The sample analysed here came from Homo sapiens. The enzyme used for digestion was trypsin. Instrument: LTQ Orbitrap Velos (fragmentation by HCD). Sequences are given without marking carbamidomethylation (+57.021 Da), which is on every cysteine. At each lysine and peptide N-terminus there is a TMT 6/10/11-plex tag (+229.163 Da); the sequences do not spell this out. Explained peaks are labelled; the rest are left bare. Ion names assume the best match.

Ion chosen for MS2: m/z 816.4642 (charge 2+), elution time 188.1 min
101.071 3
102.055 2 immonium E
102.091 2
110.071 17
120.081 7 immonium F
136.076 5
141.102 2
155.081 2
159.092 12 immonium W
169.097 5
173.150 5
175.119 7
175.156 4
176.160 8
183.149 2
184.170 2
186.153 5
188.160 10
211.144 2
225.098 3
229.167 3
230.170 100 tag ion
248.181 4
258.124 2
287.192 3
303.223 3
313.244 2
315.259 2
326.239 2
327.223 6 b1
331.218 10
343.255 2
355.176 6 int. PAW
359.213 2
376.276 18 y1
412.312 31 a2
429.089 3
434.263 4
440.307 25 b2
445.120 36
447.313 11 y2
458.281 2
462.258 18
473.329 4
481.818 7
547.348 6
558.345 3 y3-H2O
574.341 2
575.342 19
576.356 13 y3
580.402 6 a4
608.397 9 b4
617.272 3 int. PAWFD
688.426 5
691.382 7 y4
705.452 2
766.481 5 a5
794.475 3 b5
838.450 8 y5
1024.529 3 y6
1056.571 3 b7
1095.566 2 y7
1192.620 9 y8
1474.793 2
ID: PLPAWFDEAK [firm]
Mods: only the fixed ones; Calculated monoisotopic mass: 1630.9125 Da; Explained intensity: 56%; Cleavages seen: 9 of 9; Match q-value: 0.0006; Source protein: Tissue alpha-L-fucosidase (FUCA1, P04066); Neutral mass: 1630.914 Da; Stretches of unproven order: none